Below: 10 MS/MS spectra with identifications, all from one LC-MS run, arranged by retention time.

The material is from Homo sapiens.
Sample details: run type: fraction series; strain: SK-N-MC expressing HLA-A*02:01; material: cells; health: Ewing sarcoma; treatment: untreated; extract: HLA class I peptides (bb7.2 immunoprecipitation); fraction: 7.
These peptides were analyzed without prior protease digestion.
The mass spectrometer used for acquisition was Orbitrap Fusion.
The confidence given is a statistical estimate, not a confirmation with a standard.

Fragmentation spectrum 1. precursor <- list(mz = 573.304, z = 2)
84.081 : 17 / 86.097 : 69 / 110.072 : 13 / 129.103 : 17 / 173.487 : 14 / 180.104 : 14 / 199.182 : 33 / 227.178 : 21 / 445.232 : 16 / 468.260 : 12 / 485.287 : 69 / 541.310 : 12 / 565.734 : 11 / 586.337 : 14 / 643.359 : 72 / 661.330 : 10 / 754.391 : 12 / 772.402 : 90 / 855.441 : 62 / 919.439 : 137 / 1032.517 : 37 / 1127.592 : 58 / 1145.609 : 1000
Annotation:
485.29 → y(4)
586.34 → y(5)
643.36 → y(6)
772.40 → y(7)
919.44 → y(8)
1032.52 → y(9)
227.18 → b(2)
661.33 → b(6)
468.26 → y(4)-NH3
754.39 → y(7)-H2O
855.44 → y(8)-CH4SO
199.18 → a(2)
541.31 → precursor-CH4SO^2
1145.61 → precursor
86.10 → Imm-L/I
Call: ILM[Oxidation]EGTPRNV
Est. probability: 0.99
Could also be: none close
Protein: Probable proton-coupled zinc antiporter SLC30A3 (SLC30A3, Q99726)
Position in protein: 291-300
Order not fixed by the main ion series: P7-V10

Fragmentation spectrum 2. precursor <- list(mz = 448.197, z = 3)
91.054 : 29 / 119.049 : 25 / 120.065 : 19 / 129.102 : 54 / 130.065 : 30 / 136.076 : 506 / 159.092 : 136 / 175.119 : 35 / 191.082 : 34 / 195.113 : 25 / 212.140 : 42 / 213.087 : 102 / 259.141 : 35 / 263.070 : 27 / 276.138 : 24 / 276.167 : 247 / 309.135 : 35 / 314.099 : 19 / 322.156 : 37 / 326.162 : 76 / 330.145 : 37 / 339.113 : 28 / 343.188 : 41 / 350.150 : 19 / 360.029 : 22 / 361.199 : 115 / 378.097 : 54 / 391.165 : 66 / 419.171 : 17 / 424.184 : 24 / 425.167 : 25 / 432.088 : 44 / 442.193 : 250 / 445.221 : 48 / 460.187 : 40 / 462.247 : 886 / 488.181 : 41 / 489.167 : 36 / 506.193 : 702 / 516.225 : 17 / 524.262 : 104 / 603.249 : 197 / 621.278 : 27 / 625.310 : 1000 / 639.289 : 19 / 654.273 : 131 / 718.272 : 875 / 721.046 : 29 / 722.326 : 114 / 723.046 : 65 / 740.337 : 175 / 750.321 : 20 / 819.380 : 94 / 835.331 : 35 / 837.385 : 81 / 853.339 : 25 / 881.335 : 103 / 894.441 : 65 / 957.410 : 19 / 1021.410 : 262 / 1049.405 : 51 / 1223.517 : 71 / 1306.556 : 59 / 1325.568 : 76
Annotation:
120.07 → y(1)
276.17 → y(2)
462.25 → y(3)
625.31 → y(4)
740.34 → y(5)
837.39 → y(6)
276.14 → b(2)
391.17 → b(3)
506.19 → b(4)
603.25 → b(5)
718.27 → b(6)
881.34 → b(7)
1223.52 → b(9)
259.14 → y(2)-NH3
445.22 → y(3)-NH3
722.33 → y(5)-H2O
819.38 → y(6)-H2O
212.14 → b(2)-CH4SO
488.18 → b(4)-H2O
489.17 → b(4)-NH3
654.27 → b(6)-CH4SO
1049.41 → b(8)-H2O
853.34 → a(7)
442.19 → precursor-H2O^3
213.09 → internal-DP
263.07 → internal-M[Oxidation]D
322.16 → internal-YW-CO
343.19 → internal-WR
350.15 → internal-YW
378.10 → internal-M[Oxidation]DD
621.28 → internal-DYWR
136.08 → Imm-Y
159.09 → Imm-W
Call: KM[Oxidation]DDPDYWRT
Est. probability: 0.99
Could also be: none close
Protein: Ribosome biogenesis protein BOP1 (BOP1, Q14137)
Position in protein: 175-184
Order not fixed by the main ion series: K1-M2

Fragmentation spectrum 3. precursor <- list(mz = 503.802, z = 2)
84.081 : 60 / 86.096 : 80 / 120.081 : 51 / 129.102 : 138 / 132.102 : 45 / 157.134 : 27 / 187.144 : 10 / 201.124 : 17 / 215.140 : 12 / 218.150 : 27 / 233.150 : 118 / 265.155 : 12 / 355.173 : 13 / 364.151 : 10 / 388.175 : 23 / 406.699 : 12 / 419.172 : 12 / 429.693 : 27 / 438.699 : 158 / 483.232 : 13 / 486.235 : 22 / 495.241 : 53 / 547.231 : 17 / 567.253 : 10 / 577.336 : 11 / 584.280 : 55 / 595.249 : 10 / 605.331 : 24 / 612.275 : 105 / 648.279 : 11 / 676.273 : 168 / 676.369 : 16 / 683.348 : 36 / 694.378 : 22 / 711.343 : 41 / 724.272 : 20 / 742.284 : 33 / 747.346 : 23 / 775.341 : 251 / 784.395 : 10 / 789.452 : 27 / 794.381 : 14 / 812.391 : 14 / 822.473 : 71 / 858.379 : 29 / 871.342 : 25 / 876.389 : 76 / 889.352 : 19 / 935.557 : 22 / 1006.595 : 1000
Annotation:
218.15 → y(2)
694.38 → y(6)
822.47 → y(7)
935.56 → y(8)
265.16 → b(5)^2
676.37 → b(6)
789.45 → b(7)
201.12 → y(2)-NH3
157.13 → a(2)
1006.60 → precursor
84.08 → Imm-K-NH3
86.10 → Imm-L/I
120.08 → Imm-F
Call: ALKESFIKA
Est. probability: 0.90
Could also be: none close
Protein: L-aminoadipate-semialdehyde dehydrogenase-phosphopantetheinyl transferase (AASDHPPT, Q9NRN7)
Position in protein: 178-186
Order not fixed by the main ion series: E4-S5, K8-A9
Likely also present: RM[Oxidation]DAGEVTL (2+), giving y(1) 132.10, y(2) 233.15, b(3) 419.17, b(5) 547.23, b(6) 676.27, b(7) 775.34, b(8) 876.39

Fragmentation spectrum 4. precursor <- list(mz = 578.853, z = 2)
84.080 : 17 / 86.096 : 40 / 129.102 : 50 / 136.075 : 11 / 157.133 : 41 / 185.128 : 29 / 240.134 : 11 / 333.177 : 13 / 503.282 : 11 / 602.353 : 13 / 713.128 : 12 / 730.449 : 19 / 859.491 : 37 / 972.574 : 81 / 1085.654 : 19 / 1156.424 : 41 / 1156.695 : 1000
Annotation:
333.18 → y(3)
503.28 → y(5)
602.35 → y(6)
730.45 → y(7)
859.49 → y(8)
972.57 → y(9)
1085.65 → y(10)
185.13 → b(2)
157.13 → a(2)
1156.70 → precursor
84.08 → Imm-K-NH3
86.10 → Imm-L/I
Call: ALIEKVGIKDA
Est. probability: 0.99
Could also be: none close
Protein: WD repeat-containing protein 35 (WDR35, Q9P2L0)
Position in protein: 676-686
Order not fixed by the main ion series: G7-I8, K9-A11

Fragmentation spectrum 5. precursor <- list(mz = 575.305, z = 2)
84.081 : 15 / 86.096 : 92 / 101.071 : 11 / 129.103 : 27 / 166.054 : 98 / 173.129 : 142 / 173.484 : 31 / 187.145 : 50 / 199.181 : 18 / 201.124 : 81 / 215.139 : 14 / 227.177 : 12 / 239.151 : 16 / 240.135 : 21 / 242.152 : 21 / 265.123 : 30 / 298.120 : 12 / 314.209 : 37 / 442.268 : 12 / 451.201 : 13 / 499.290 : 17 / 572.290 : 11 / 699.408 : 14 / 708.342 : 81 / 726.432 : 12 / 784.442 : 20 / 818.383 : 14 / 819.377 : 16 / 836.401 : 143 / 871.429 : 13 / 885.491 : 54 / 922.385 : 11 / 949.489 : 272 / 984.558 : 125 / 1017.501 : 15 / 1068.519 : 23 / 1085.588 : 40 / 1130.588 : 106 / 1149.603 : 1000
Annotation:
166.05 → y(1)
265.12 → y(2)
451.20 → y(3)
708.34 → y(5)
836.40 → y(6)
949.49 → y(7)
201.12 → b(2)
314.21 → b(3)
442.27 → b(4)
699.41 → b(6)
885.49 → b(7)
984.56 → b(8)
818.38 → y(6)-H2O
819.38 → y(6)-NH3
173.13 → a(2)
1149.60 → precursor
199.18 → internal-LI-CO
227.18 → internal-LI
242.15 → internal-IQ
499.29 → internal-IQKE
84.08 → Imm-K-NH3
86.10 → Imm-L/I
101.07 → Imm-Q
Call: SLIQKEWVM[Oxidation]
Est. probability: 0.99
Could also be: none close
Order not fixed by the main ion series: S1-L2, K5-E6

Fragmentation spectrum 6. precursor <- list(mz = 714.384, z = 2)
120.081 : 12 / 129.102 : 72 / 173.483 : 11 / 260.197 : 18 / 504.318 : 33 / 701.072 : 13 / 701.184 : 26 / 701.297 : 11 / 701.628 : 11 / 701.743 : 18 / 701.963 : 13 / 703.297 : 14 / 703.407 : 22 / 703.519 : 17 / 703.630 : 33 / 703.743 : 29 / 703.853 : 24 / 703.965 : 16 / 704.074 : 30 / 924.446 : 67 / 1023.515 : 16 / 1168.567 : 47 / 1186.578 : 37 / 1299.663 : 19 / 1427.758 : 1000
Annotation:
260.20 → y(2)
504.32 → y(4)
1023.52 → y(9)
1186.58 → y(10)
1299.66 → y(11)
924.45 → b(8)
1168.57 → b(10)
1427.76 → precursor
120.08 → Imm-F
Call: KLYGEFADPFKL
Est. probability: 0.90
Could also be: none close
Protein: Nuclear pore complex protein Nup155 (NUP155, O75694)
Position in protein: 1187-1198
Order not fixed by the main ion series: G4-D8, P9-F10, K11-L12

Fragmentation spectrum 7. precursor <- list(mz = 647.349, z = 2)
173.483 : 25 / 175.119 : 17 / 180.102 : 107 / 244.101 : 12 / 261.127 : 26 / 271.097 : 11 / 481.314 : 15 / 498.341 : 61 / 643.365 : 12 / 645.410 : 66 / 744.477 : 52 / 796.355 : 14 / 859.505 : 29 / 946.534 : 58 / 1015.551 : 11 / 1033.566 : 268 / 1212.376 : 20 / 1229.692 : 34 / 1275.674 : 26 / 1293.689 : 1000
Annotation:
175.12 → y(1)
498.34 → y(4)
645.41 → y(5)
744.48 → y(6)
859.51 → y(7)
946.53 → y(8)
1033.57 → y(9)
261.13 → b(2)
796.36 → b(7)
481.31 → y(4)-NH3
1015.55 → y(9)-H2O
1293.69 → precursor
Call: LM[Oxidation]SSDVFPLLR
Est. probability: 0.99
Could also be: none close
Protein: Transcription factor E2F5 (E2F5, Q15329)
Position in protein: 306-316
Order not fixed by the main ion series: L1-M2, P8-L10

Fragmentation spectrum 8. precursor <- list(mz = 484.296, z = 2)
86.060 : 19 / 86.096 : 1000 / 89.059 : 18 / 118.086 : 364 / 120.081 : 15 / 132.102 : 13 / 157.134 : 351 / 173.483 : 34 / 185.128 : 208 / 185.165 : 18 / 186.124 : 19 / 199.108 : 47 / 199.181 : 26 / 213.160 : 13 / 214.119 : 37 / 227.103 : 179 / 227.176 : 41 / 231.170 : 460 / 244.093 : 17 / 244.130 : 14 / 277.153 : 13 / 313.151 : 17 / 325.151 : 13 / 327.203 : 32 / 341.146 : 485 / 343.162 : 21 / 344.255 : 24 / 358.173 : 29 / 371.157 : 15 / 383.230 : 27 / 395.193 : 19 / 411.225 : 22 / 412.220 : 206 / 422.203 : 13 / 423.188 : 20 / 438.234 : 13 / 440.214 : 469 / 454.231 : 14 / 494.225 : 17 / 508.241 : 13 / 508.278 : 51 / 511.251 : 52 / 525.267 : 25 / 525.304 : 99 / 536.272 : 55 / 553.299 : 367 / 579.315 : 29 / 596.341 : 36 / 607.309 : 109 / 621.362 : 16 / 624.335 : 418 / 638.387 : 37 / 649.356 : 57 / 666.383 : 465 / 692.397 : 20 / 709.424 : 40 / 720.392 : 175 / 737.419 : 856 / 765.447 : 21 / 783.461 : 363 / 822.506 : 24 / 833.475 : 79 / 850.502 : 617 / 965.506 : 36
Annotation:
118.09 → y(1)
231.17 → y(2)
344.26 → y(3)
783.46 → y(7)
185.13 → b(2)
411.23 → b(4)
525.27 → b(5)
624.34 → b(6)
737.42 → b(7)
850.50 → b(8)
213.16 → y(2)-H2O
765.45 → y(7)-H2O
508.24 → b(5)-NH3
607.31 → b(6)-NH3
720.39 → b(7)-NH3
833.48 → b(8)-NH3
157.13 → a(2)
383.23 → a(4)
596.34 → a(6)
709.42 → a(7)
822.51 → a(8)
186.12 → internal-NV-CO
199.11 → internal-PE-CO
199.18 → internal-IL-CO
214.12 → internal-NV
227.10 → internal-PE
227.18 → internal-IL
244.09 → internal-EN
325.15 → internal-ENV-H2O
327.20 → internal-NVI
341.15 → internal-PEN
343.16 → internal-ENV
440.21 → internal-PENV
454.23 → internal-LPEN
553.30 → internal-PENVI
666.38 → internal-PENVIL
86.10 → Imm-L/I
Call: ALPENVILV
Est. probability: 0.99
Could also be: none close
Protein: Phosphofurin acidic cluster sorting protein 1 (PACS1, Q6VY07)
Position in protein: 561-569
Order not fixed by the main ion series: A1-L2, P3-E4

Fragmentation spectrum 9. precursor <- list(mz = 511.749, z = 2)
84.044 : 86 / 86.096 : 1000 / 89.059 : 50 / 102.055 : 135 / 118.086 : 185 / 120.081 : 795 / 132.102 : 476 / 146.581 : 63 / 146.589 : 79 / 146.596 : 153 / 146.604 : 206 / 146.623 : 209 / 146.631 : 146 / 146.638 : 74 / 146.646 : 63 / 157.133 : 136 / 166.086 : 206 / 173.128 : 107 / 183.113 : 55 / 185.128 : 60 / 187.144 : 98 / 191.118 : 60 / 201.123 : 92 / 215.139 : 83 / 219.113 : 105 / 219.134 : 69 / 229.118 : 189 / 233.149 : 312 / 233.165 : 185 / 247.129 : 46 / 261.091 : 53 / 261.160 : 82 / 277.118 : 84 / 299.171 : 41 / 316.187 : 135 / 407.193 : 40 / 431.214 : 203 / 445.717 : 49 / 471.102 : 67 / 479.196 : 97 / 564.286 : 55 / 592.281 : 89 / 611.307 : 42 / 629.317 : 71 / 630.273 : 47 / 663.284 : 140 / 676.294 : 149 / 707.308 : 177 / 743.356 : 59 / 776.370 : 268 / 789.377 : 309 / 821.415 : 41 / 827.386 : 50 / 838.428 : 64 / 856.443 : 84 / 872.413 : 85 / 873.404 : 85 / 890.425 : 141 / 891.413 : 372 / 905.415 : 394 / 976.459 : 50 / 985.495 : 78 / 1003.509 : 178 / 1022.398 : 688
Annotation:
132.10 → y(1)
219.13 → y(2)
316.19 → y(3)
431.21 → y(4)
219.11 → b(2)
479.20 → b(4)
592.28 → b(5)
707.31 → b(6)
201.12 → y(2)-H2O
191.12 → a(2)
564.29 → a(5)
84.04 → Imm-E-H2O
86.10 → Imm-L/I
102.06 → Imm-E
120.08 → Imm-F
Call: FAMEIDPSL
Est. probability: 0.99
Could also be: none close
Protein: ATPase GET3 (GET3, O43681)
Position in protein: 101-109
Order not fixed by the main ion series: F1-A2, M3-E4

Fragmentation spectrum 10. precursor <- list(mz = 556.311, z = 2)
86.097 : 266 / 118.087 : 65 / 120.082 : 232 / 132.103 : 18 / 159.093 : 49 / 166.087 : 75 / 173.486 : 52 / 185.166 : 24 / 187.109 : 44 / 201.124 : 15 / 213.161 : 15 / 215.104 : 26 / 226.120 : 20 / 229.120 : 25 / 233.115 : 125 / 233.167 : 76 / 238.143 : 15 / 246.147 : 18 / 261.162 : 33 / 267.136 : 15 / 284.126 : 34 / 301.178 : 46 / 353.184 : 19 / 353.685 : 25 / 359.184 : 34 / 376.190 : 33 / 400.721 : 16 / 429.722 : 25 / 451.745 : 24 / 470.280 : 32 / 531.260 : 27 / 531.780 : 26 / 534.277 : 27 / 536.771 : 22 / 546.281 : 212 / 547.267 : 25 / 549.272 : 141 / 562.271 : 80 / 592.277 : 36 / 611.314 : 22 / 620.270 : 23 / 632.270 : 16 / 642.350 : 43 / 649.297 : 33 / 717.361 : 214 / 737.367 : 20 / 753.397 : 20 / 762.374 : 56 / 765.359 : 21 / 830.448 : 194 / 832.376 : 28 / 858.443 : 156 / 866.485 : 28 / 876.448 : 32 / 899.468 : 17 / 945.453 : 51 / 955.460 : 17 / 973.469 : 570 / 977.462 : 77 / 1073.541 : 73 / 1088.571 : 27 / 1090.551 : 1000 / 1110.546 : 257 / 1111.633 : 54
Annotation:
132.10 → y(1)
246.15 → y(2)
642.35 → y(6)
899.47 → y(8)
213.16 → b(2)
470.28 → b(4)
753.40 → b(7)
866.49 → b(8)
229.12 → y(2)-NH3
185.17 → a(2)
86.10 → Imm-L/I
159.09 → Imm-W
Call: VLWAPADINL
Est. probability: 0.90
Could also be: none close
Protein: Bifunctional 3'-5' exonuclease/ATP-dependent helicase WRN (WRN, Q14191)
Position in protein: 866-875
Order not fixed by the main ion series: V1-L2, W3-A4, P5-D7
Likely also present: FLDWPQGTF (2+), giving y(1) 166.09, b(2) 261.16, y(2) 267.14, b(3) 376.19, y(5) 549.27, b(4) 562.27, b(8) 945.45